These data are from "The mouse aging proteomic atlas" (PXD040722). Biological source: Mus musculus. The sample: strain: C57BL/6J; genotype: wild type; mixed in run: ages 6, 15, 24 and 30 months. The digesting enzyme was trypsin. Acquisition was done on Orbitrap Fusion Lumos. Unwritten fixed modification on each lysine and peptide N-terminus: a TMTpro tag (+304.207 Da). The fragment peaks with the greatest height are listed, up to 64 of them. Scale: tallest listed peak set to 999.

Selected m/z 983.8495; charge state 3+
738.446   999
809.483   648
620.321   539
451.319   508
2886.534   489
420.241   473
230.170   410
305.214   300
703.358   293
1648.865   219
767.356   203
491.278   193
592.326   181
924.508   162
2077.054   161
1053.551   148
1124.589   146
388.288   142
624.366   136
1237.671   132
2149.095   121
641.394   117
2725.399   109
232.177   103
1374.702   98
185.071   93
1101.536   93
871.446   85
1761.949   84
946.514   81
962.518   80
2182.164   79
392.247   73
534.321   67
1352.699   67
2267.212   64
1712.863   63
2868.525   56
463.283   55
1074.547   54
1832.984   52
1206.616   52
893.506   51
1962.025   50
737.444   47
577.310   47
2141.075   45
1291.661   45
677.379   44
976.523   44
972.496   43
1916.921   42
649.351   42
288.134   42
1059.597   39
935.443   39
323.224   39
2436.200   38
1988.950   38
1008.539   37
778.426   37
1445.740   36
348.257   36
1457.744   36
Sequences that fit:
1. DAEM[+15.9949]PATEKDLAEDAPW[+3.9949]K [90%]
PTMs: oxidation on M4 and oxidation to kynurenine on W17
Precursor error: +0.3 ppm
Matched intensity: 72%
Backbone bonds with an ion: 14 of 17
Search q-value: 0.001
Protein's organism: Mus musculus
Observed mass: 2948.527 Da
Marked peaks: {"288.134": "int. PW[+3.9949]", "305.214": "intact tag", "392.247": "a1", "420.241": "b1", "451.319": "y1", "463.283": "a2", "491.278": "b2", "592.326": "a3", "620.321": "b3", "624.366": "y2-NH3", "641.394": "y2", "677.379": "int. EKD", "703.358": "b4-CH4SO", "738.446": "y3", "767.356": "b4", "778.426": "int. TEKD", "809.483": "y4", "871.446": "b6-CH4SO", "924.508": "y5", "935.443": "b6", "946.514": "int. PATEKD", "962.518": "precursor-CH4SO(3+)", "972.496": "b7-CH4SO", "1053.551": "y6", "1101.536": "b8-CH4SO", "1124.589": "y7", "1237.671": "y8", "1352.699": "y9", "1648.865": "b10-CH4SO", "1712.863": "b10", "1761.949": "b11-CH4SO", "1832.984": "b12-CH4SO", "1962.025": "b13-CH4SO", "2077.054": "b14-CH4SO"}